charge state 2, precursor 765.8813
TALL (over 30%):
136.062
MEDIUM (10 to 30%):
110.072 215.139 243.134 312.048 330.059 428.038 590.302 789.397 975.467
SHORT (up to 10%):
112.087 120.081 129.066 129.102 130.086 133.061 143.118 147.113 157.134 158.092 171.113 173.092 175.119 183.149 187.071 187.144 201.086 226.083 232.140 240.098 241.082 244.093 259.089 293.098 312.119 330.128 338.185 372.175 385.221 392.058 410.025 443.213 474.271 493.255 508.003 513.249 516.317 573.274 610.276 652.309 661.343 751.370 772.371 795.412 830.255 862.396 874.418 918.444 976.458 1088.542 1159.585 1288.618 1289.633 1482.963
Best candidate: IEEALGEQAPFNGR - 0.99
Modifications: none | Chemical formula: C66H103N19O23 | Calculated monoisotopic mass: 1529.7474 Da | Share of listed intensity explained: 38% | Bond coverage: 11 of 13 | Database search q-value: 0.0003 | Precursor neutral mass: 1529.748 Da
Fragment ions: 112.087 (imm. R-NH3), 120.081 (imm. F), 158.092 (y1-NH3+), 175.119 (y1+), 215.139 (a2+), 232.140 (y2+), 243.134 (b2+), 312.119 (int EEA-H2O), 330.128 (int EEA), 372.175 (b3+), 443.213 (b4+), 493.255 (y4+), 573.274 (y5-NH3+), 590.302 (y5+), 661.343 (y6+), 772.371 (y7-NH3+), 789.397 (y7+), 918.444 (y8+), 975.467 (y9+), 1088.542 (y10+), 1159.585 (y11+), 1288.618 (y12+)

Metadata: Digestion of the proteins employed trypsin.